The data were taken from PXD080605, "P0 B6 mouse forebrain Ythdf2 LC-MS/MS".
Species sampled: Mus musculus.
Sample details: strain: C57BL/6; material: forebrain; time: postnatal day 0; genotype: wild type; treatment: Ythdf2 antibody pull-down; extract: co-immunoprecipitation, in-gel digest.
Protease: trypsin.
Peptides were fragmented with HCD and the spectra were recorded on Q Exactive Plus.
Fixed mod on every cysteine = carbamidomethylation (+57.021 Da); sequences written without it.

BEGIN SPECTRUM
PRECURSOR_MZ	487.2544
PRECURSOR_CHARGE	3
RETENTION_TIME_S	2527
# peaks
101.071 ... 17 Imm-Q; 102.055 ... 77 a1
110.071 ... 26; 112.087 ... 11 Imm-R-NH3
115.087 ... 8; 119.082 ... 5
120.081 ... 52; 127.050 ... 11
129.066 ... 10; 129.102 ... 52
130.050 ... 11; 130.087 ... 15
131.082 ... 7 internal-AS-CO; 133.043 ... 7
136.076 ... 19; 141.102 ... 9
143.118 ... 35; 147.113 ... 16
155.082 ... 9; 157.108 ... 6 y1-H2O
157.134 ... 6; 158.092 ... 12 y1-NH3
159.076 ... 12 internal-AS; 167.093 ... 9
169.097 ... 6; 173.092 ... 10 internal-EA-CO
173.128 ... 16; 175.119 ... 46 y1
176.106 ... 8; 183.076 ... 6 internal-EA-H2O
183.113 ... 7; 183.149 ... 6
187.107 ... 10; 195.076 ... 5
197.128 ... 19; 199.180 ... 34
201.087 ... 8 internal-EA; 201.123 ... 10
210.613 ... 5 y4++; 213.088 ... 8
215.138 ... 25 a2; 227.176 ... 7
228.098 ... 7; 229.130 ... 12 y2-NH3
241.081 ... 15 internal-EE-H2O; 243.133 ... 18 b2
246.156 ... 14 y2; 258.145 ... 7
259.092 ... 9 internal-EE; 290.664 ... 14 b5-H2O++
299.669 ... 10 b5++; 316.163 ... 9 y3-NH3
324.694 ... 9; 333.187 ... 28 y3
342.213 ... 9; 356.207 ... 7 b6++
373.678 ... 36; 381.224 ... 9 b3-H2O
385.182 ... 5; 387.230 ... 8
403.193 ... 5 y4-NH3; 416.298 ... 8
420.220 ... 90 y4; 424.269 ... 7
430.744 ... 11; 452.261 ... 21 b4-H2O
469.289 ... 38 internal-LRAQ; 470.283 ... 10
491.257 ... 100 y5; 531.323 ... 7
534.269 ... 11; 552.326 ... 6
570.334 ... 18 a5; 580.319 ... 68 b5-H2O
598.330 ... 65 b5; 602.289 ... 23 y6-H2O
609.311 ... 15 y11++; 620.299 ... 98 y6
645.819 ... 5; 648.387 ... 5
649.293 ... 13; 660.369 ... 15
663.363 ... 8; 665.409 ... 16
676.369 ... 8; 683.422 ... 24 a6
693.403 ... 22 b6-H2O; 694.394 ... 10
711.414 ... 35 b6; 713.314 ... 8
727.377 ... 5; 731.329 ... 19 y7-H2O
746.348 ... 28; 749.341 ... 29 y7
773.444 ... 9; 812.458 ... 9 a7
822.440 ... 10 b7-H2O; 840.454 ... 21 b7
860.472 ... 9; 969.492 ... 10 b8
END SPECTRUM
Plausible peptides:
- ELRAQLEEASSAR [firm]
PTMs: none | Precursor mass error: -0.9 ppm | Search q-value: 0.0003 | Protein: Alpha-internexin (Ina, P46660) | Species: Mus musculus | Neutral mass: 1458.741 Da